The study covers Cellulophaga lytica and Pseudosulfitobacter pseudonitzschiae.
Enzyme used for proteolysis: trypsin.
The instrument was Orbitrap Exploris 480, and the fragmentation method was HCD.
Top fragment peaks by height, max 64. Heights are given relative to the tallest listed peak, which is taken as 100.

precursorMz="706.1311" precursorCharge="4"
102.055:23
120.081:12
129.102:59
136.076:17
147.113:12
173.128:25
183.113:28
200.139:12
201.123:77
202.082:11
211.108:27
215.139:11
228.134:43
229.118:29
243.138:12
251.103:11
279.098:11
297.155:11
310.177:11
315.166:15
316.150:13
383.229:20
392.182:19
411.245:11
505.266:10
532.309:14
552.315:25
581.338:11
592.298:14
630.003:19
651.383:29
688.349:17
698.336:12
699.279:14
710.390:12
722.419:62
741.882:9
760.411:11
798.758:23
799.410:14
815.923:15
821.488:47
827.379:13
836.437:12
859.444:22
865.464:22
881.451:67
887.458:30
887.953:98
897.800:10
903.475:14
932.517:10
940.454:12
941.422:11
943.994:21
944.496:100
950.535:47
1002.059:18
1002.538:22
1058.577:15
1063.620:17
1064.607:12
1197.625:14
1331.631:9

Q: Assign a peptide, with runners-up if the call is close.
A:
* LNSIDYLLKPIDDEELEVAVNKYK (confidence 0.99)

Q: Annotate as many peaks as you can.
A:
m/z 102.055: imm(E)
m/z 129.102: y1-H2O+
m/z 136.076: imm(Y)
m/z 147.113: y1+
m/z 173.128: internal SI-CO
m/z 183.113: internal SI-H2O
m/z 200.139: a2+
m/z 201.123: internal SI
m/z 202.082: internal NS
m/z 211.108: b2-NH3+
m/z 228.134: b2+
m/z 229.118: internal ID
m/z 251.103: internal DY-CO
m/z 279.098: internal DY
m/z 297.155: b3-H2O+
m/z 310.177: y2+
m/z 315.166: b3+
m/z 316.150: internal SID
m/z 392.182: internal IDY
m/z 411.245: y7++
m/z 505.266: internal IDYL
m/z 532.309: y9++
m/z 552.315: y4+
m/z 651.383: y5+
m/z 699.279: internal PIDDEE
m/z 722.419: y6+
m/z 760.411: y19+++
m/z 798.758: y20+++
m/z 821.488: y7+
m/z 836.437: y21+++
m/z 865.464: y22+++
m/z 881.451: y15++
m/z 903.475: y23+++
m/z 932.517: b8+
m/z 950.535: y8+
m/z 1058.577: y18++
m/z 1063.620: y9+
m/z 1197.625: y20++

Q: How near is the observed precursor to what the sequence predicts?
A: The calculated m/z equals 706.1272; accordingly, the error equals +5.5 ppm.

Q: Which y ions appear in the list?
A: y1, y2, y4, y5, y6, y7, y8, y9, y15, y18, y19, y20, y21, y22 and y23.

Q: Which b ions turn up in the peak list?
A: b2, b3 and b8.

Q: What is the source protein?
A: Two component transcriptional regulator, LytTR family (Celly_2519, F0RI55, Cellulophaga lytica), residues 90 to 113.